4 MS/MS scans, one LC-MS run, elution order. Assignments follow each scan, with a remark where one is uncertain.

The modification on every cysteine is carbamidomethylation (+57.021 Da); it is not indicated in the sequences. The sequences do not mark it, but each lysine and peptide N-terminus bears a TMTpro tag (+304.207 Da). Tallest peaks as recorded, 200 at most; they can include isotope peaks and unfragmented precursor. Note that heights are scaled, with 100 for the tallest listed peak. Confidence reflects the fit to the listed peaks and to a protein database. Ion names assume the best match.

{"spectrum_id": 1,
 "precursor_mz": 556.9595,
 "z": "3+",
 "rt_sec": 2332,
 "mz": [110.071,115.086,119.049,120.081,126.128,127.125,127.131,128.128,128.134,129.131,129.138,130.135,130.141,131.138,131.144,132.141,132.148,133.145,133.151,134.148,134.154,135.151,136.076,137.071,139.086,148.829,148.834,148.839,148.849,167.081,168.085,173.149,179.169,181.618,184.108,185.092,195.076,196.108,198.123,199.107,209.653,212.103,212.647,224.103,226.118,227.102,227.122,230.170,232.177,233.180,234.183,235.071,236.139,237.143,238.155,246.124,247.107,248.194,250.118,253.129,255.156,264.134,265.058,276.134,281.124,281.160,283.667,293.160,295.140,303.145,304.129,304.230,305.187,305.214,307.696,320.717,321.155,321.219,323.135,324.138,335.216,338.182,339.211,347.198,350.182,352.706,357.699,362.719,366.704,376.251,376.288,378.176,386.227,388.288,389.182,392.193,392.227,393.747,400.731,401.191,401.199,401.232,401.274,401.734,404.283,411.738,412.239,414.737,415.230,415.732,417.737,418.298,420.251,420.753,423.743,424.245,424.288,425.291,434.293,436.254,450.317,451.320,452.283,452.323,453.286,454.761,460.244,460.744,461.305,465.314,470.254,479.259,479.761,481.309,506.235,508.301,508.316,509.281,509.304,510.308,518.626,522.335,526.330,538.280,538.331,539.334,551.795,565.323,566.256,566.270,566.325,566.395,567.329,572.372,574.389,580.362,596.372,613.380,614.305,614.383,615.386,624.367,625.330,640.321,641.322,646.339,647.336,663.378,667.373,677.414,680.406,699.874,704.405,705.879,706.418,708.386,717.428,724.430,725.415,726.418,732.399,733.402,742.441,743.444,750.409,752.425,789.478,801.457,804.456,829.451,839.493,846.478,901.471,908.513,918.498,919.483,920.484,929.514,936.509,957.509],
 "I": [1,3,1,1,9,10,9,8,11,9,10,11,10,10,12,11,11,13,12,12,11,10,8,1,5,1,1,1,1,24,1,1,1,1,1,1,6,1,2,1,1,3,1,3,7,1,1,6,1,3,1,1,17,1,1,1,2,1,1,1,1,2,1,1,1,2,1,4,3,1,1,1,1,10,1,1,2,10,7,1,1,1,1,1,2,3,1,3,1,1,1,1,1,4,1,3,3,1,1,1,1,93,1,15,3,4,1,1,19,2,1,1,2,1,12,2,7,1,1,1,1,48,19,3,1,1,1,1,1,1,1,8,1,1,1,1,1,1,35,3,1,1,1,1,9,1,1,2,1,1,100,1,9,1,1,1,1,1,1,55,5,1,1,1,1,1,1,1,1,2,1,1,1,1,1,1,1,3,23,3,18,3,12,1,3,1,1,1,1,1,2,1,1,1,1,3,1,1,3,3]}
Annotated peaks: y1 +K (451.320); y2 +Y (614.383); y2++ (307.696); y3 +Q (742.441); y4 +P (839.493); y4++ (420.251); b1 +F (452.283); b2 +G (509.304); b3 +G (566.325); b4 +P (663.378); y1-NH3 (434.293); y2-H2O (596.372); y3-H2O (724.430); y3-NH3 (725.415); y4-NH3++ (411.738); y5-H3PO4 (908.513); y5-H3PO4++ (454.761); b5-H3PO4 (732.399); b6-H3PO4 (829.451); b7-H3PO4 (957.509); a1 (424.288); a2 (481.309); a3 (538.331); PQ-CO internal (198.123); GGP internal (212.103); PQ internal (226.118); PS(ph) internal (265.058); PQY internal (389.182); Imm-F (120.081); Imm-Y (136.076); cleaved tag (305.214); reporter (126.128); reporter (127.125); reporter (127.131); reporter (128.128); reporter (128.134); reporter (129.131); reporter (129.138); reporter (130.135); reporter (130.141); reporter (131.138); reporter (131.144); reporter (132.141); reporter (132.148); reporter (133.145); reporter (133.151); reporter (134.148); reporter (134.154); reporter (135.151); PQ internal iso1 (227.122); y4-NH3++ iso1 (412.239); y4++ iso1 (420.753); a1 iso1 (425.291); y1 iso1 (452.323); b1 iso1 (453.286); b2 iso1 (510.308); a3 iso1 (539.334); b3 iso1 (567.329); y2 iso1 (615.386); y3-NH3 iso1 (726.418); b5-H3PO4 iso1 (733.402); y3 iso1 (743.444)
Shortlist:
- FGGPS(ph)PQYK [99%]
Mods: phosphorylation on S5
Elemental formula: C62[13C]14H116N13[15N]4O22P
Intensity explained: 63%
Species: Homo sapiens
Neutral mass: 1667.857 Da

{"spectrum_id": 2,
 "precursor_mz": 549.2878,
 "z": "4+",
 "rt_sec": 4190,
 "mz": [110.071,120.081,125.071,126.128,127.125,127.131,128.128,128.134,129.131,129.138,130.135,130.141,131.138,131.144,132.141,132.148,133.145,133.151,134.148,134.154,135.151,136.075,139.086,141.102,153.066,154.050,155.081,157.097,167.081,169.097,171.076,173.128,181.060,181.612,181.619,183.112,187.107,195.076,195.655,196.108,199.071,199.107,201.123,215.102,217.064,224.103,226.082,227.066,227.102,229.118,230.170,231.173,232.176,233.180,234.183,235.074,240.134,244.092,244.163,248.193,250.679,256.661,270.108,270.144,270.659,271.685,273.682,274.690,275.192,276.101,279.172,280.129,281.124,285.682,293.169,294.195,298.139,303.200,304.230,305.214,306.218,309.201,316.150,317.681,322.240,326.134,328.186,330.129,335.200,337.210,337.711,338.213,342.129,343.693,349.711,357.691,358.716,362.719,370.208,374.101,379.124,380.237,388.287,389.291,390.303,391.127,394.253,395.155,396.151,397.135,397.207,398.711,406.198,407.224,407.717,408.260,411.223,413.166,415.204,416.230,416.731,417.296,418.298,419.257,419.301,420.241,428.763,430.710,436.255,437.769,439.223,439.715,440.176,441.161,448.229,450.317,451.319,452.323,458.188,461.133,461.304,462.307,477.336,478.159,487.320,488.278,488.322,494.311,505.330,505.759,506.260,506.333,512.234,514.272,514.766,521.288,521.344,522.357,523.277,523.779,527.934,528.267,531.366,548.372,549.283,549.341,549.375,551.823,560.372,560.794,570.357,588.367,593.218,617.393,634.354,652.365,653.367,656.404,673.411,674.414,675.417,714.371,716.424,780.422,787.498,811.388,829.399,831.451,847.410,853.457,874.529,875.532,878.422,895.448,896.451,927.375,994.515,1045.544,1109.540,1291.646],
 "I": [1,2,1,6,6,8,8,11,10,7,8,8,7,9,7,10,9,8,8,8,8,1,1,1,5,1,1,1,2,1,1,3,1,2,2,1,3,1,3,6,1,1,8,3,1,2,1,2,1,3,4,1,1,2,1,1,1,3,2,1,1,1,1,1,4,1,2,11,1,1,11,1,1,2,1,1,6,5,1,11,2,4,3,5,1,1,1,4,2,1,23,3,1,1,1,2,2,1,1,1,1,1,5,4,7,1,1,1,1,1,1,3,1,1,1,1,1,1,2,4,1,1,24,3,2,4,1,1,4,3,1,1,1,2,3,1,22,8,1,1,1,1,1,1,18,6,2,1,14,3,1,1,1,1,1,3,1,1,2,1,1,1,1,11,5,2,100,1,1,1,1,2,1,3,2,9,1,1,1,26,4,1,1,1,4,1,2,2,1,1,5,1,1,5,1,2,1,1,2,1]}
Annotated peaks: y1 +K (451.319); y2++ +P (274.690); b1 +I (418.298); b2 +S (505.330); b3 +M(ox) (652.365); b4 +Q (780.422); b5 +D (895.448); b6 +V (994.515); b7 +D (1109.540); y3-H3PO4 (617.393); y3-H3PO4++ (309.201); y4-H3PO4 (674.414); y4-H3PO4++ (337.711); y5-H3PO4 (787.498); y5-H3PO4++ (394.253); y6-H3PO4 (874.529); y6-H3PO4++ (437.769); y7-H3PO4++ (494.311); y8-H3PO4++ (551.823); b2-H2O (487.320); b3-CH4SO (588.367); b3-H2O (634.354); b4-CH4SO (716.424); b5-CH4SO (831.451); b5-NH3 (878.422); b7-CH4SO (1045.544); b9-H2O (1291.646); a1 (390.303); a2 (477.336); LS-CO internal (173.128); LS-H2O internal (183.112); DV-CO internal (187.107); LS internal (201.123); DV internal (215.102); SM(ox)-H2O internal (217.064); DL internal (229.118); SM(ox) internal (235.074); QD internal (244.092); M(ox)Q internal (276.101); DLS-H2O internal (298.139); DLS internal (316.150); VDL internal (328.186); DVD internal (330.129); M(ox)QD internal (391.127); QDVD internal (458.188); SM(ox)QD internal (478.159); cleaved tag (305.214); reporter (126.128); reporter (127.125); reporter (127.131); reporter (128.128); reporter (128.134); reporter (129.131); reporter (129.138); reporter (130.135); reporter (130.141); reporter (131.138); reporter (131.144); reporter (132.141); reporter (132.148); reporter (133.145); reporter (133.151); reporter (134.148); reporter (134.154); reporter (135.151); y2++ iso1 (275.192); cleaved tag iso1 (306.218); y4-H3PO4++ iso1 (338.213); b1 iso1 (419.301); y1 iso1 (452.323); b2-H2O iso1 (488.322); b2 iso1 (506.333); b3 iso1 (653.367); y4-H3PO4 iso1 (675.417); y6-H3PO4 iso1 (875.532); b5 iso1 (896.451)
Shortlist:
- ISM(ox)QDVDLSLGS(ph)PK [99%]
Mods: oxidation on M3 and phosphorylation on S12
Elemental formula: C79[13C]14H159N18[15N]4O33PS
Intensity explained: 57%
Species: Homo sapiens
Neutral mass: 2193.122 Da

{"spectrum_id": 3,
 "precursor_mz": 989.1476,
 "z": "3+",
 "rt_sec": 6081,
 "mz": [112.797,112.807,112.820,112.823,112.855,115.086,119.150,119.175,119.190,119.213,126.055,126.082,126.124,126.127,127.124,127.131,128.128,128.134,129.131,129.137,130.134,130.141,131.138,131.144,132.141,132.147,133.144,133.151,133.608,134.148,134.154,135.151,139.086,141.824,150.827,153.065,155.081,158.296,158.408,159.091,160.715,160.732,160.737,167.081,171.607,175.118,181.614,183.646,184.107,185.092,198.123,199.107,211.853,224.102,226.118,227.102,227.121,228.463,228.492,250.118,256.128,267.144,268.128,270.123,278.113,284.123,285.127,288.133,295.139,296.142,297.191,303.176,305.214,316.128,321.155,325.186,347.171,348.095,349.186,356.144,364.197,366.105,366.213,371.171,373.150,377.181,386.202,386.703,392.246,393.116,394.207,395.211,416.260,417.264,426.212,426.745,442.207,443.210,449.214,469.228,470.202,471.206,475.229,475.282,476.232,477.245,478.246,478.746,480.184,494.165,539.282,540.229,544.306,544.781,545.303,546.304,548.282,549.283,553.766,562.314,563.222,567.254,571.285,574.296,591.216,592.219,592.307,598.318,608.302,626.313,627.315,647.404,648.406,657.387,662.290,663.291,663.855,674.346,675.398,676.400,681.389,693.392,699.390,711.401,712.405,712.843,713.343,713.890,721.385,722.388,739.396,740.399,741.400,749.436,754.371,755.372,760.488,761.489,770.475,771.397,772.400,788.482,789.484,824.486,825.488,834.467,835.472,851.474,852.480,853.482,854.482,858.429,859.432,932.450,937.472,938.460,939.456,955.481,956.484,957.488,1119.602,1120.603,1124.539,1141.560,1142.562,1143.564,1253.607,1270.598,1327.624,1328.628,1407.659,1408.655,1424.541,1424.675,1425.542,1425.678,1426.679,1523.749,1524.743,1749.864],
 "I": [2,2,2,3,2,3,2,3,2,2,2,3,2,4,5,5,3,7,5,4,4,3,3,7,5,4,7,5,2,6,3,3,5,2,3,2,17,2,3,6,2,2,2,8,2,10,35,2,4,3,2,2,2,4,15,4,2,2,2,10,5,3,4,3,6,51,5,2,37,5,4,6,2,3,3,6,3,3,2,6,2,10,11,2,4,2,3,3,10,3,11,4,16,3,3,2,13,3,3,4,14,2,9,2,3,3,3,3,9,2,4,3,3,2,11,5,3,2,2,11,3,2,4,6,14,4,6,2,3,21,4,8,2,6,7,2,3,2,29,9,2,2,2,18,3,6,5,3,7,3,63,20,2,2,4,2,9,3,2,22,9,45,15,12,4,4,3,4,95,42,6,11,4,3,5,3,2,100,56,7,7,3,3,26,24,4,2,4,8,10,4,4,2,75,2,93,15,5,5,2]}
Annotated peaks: y1 +R (175.118); y3 +GA (303.176); y4 +L (416.260); y5 +E (545.303); y6 +E (674.346); y7 +P (771.397); y7++ (386.202); y8 +S (858.429); y9 +P (955.481); y10 +W (1141.560); y10++ (571.285); y11 +E (1270.598); y12 +G (1327.624); y13 +P (1424.675); y13++ (712.843); y14 +V (1523.749); b1 +S (392.246); b2 +M(ox) (539.282); b3 +S (626.313); b4 +L (739.396); b5 +I (852.480); y7-NH3 (754.371); y9-H2O (937.472); y9-NH3 (938.460); y10-NH3 (1124.539); y13-NH3 (1407.659); b2-CH4SO (475.282); b3-CH4SO (562.314); b3-H2O (608.302); b4-CH4SO (675.398); b4-H2O (721.385); b5-CH4SO (788.482); b5-H2O (834.467); b8-H3PO4 (1119.602); a3 (598.318); a4 (711.401); a5 (824.486); PG internal (155.081); PS-H2O internal (167.081); PS internal (185.092); PQ-CO internal (198.123); PT internal (199.107); PQ internal (226.118); PE internal (227.102); PGE internal (284.123); EW-CO internal (288.133); EW internal (316.128); PQV internal (325.186); PTS(ph)-H2O internal (348.095); PEE internal (356.144); PTS(ph) internal (366.105); WPS internal (371.171); GEW internal (373.150); S(ph)PQ internal (393.116); PEEL internal (469.228); PGEW internal (470.202); TS(ph)PQ internal (494.165); PSPEE internal (540.229); PGEWP internal (567.254); PTS(ph)PQ internal (591.216); Imm-W (159.091); cleaved tag (305.214); reporter (126.124); reporter (126.127); reporter (127.124); reporter (127.131); reporter (128.128); reporter (128.134); reporter (129.131); reporter (129.137); reporter (130.134); reporter (130.141); reporter (131.138); reporter (131.144); reporter (132.141); reporter (132.147); reporter (133.144); reporter (133.151); reporter (134.148); reporter (134.154); reporter (135.151); PQ internal iso1 (227.121); PGE internal iso1 (285.127); y7++ iso1 (386.703); y4 iso1 (417.264); PGEW internal iso1 (471.206); y5 iso1 (546.304); PTS(ph)PQ internal iso1 (592.219); b3 iso1 (627.315); b4-CH4SO iso1 (676.400); a4 iso1 (712.405); y13++ iso1 (713.343); b4-H2O iso1 (722.388); b4 iso1 (740.399); b4 iso2 (741.400); y7-NH3 iso1 (755.372); y7 iso1 (772.400); b5-CH4SO iso1 (789.484); a5 iso1 (825.488); b5-H2O iso1 (835.472); b5 iso1 (853.482); b5 iso2 (854.482); y8 iso1 (859.432); y9-NH3 iso1 (939.456); y9 iso1 (956.484); y9 iso2 (957.488); b8-H3PO4 iso1 (1120.603); y10 iso1 (1142.562); y10 iso2 (1143.564); y12 iso1 (1328.628); y13-NH3 iso1 (1408.655); y13 iso1 (1425.678); y13 iso2 (1426.679); y14 iso1 (1524.743)
Shortlist:
- SM(ox)SLIPTS(ph)PQVPGEWPSPEELGAR [70%]
- SM(ox)SLIPT(ph)SPQVPGEWPSPEELGAR [25%]
Species: Homo sapiens
Neutral mass: 2964.421 Da

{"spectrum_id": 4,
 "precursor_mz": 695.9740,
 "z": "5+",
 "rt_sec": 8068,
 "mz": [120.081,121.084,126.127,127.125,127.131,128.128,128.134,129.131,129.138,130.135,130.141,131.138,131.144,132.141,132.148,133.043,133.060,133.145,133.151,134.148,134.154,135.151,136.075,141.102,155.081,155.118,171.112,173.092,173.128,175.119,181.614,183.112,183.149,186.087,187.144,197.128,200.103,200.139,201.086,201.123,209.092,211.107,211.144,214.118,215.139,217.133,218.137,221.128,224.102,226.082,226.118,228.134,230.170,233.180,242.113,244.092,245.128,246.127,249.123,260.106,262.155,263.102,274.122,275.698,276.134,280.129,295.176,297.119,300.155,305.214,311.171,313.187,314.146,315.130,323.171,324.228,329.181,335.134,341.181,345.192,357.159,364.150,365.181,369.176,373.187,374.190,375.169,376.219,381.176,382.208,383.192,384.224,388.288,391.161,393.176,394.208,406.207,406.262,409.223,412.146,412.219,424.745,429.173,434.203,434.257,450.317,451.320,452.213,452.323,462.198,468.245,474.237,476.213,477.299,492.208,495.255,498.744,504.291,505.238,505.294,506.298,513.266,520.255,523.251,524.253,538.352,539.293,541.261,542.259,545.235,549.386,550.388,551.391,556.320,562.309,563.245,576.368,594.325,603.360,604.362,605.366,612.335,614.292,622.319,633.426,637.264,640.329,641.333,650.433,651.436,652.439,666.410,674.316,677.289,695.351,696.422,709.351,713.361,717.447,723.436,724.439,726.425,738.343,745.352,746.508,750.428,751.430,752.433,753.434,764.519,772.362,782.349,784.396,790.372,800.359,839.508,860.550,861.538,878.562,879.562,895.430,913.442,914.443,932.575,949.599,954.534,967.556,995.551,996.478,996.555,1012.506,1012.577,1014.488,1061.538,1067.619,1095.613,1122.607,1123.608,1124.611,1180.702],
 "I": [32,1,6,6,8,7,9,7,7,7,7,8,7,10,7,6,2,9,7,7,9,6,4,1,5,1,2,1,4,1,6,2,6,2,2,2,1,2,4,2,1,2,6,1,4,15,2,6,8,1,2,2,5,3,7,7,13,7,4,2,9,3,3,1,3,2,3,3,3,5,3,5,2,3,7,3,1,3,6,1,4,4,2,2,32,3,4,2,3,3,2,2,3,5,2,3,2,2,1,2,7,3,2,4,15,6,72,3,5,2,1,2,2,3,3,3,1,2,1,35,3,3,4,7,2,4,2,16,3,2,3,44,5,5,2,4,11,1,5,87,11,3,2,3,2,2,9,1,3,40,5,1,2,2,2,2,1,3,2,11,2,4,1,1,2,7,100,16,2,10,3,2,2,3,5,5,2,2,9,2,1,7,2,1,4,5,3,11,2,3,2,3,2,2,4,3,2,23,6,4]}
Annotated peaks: y1 +K (451.320); y2 +V (550.388); y2++ (275.698); y3 +T (651.436); y4 +L (764.519); y5 +N (878.562); y6 +A (949.599); b1 +E (434.257); b2 +A (505.294); b3 +V (604.362); b4 +F (751.430); b6 +PF (995.551); b7 +Q (1123.608); y3-H2O (633.426); y4-H2O (746.508); y5-H2O (860.550); y5-NH3 (861.538); y6-NH3 (932.575); a1 (406.262); a2 (477.299); a3 (576.368); a4 (723.436); a6 (967.556); a7 (1095.613); PG internal (155.081); AV internal (171.112); AE-CO internal (173.092); TV-CO internal (173.128); TV-H2O internal (183.112); AN internal (186.087); IT-CO internal (187.144); IT-H2O internal (197.128); QA internal (200.103); NL-CO internal (200.139); AE internal (201.086); TV internal (201.123); IT internal (215.139); FP-CO internal (217.133); TF-CO internal (221.128); PGS-H2O internal (224.102); QP internal (226.118); NL internal (228.134); PGS internal (242.113); DQ internal (244.092); FP internal (245.128); CI-CO internal (246.127); TF internal (249.123); VC internal (260.106); FD internal (263.102); CI internal (274.122); FQ internal (276.134); VAE internal (300.155); NLT-H2O internal (311.171); QAN internal (314.146); DQA internal (315.130); NLT internal (329.181); PGSV internal (341.181); CIT-H2O internal (357.159); TFD internal (364.150); PFQ internal (373.187); CIT internal (375.169); FDQ internal (391.161); PGSVA internal (412.219); DQAN internal (429.173); FDQA internal (462.198); VCIT internal (474.237); TFDQ internal (492.208); FPFQ internal (520.255); PGSVAE internal (541.261); PFQPGS internal (614.292); Imm-F (120.081); Imm-C(cam) (133.043); cleaved tag (305.214); reporter (126.127); reporter (127.125); reporter (127.131); reporter (128.128); reporter (128.134); reporter (129.131); reporter (129.138); reporter (130.135); reporter (130.141); reporter (131.138); reporter (131.144); reporter (132.141); reporter (132.148); reporter (133.145); reporter (133.151); reporter (134.148); reporter (134.154); reporter (135.151); Imm-F iso1 (121.084); FP-CO internal iso1 (218.137); PFQ internal iso1 (374.190); y1 iso1 (452.323); b2 iso1 (506.298); PGSVAE internal iso1 (542.259); y2 iso1 (551.391); b3 iso1 (605.366); y3 iso1 (652.439); a4 iso1 (724.439); b4 iso1 (752.433); b4 iso2 (753.434); y5 iso1 (879.562); b6 iso1 (996.555); b7 iso1 (1124.611)
Shortlist:
- EAVFPFQPGSVAEVCITFDQANLTVK [90%]
Mods: only the fixed ones
Elemental formula: C146[13C]14H249N33[15N]4O46S
Intensity explained: 78%
Species: Homo sapiens
Neutral mass: 3474.834 Da

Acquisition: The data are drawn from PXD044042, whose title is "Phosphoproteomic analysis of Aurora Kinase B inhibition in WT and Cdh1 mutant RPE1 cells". The sample originates from Homo sapiens. Recorded for this sample: strain: RPE1; material: cells; tmt mix: wild type and Cdh1 mutant, barasertib and untreated. Protein cleavage by trypsin. The mass spectrometer used was Orbitrap Eclipse, with HCD as the fragmentation method.